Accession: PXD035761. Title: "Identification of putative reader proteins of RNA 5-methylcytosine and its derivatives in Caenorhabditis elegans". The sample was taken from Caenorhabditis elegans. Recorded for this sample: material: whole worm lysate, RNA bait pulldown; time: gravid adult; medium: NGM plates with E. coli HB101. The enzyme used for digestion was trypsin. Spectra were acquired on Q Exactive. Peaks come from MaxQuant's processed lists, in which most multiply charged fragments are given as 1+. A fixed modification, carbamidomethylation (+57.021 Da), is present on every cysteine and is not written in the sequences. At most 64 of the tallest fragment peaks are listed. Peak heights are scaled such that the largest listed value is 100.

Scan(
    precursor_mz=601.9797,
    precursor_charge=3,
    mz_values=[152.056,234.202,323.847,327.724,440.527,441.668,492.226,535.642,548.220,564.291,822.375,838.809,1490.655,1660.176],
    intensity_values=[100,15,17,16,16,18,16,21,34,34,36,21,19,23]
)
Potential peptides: {"ASAAQLDLVIEEFNAGR": "low, 60%"}
Observed mass: 1802.917 Da
Peak assignments: 564.291 y5+, 822.375 y7+